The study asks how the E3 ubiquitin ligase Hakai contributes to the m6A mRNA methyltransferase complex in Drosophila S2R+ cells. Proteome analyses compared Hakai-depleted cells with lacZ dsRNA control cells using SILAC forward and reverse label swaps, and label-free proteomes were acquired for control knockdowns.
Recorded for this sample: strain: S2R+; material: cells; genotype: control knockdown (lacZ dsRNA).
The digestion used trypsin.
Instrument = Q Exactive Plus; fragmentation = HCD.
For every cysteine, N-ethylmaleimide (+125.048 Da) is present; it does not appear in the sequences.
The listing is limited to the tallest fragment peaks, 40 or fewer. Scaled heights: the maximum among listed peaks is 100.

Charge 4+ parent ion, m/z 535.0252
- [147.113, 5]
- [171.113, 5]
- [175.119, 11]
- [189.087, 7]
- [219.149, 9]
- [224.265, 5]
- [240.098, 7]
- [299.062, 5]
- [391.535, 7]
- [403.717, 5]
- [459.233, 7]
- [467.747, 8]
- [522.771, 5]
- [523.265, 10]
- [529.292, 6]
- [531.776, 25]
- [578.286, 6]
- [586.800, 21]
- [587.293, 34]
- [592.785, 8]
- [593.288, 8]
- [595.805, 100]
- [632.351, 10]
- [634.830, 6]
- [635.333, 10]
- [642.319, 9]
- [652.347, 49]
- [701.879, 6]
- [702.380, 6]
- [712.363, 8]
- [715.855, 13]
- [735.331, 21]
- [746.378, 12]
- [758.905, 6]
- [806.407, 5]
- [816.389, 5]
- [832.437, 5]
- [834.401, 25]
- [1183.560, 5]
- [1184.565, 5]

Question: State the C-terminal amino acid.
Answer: Arginine, symbol R.

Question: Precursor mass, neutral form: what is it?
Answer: Computed: 2136.072 Da. Method: (m/z − 1.00728) × 4.

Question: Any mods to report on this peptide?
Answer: No, none to report.

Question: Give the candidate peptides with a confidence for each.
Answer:
* DTEKFNVLQQQFEAQRR (99%)

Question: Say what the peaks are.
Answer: 175.12 is y1, 189.09 is a2, 403.72 is y6++, 459.23 is y7-NH3++, 467.75 is y7++, 522.77 is y8-H2O++, 523.27 is y8-NH3++, 531.78 is y8++, 586.80 is y9-H2O++, 587.29 is y9-NH3++, 595.81 is y9++, 652.35 is y10++, 701.88 is y11++, 702.38 is y11++ isotope, 735.33 is b6, 758.91 is y12++, 806.41 is a7, 816.39 is b7-H2O, 832.44 is y13++, 834.40 is b7

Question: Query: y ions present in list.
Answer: y1, y6, y7, y8, y9, y10, y11, y12 and y13.

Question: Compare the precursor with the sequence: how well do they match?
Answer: The theoretical value, m/z 535.0251, yields a relative error of +0.2 ppm.

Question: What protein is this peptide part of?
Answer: Nuclear pore complex protein Nup133 (Nup133, Q9VCW3), residues 873 to 889.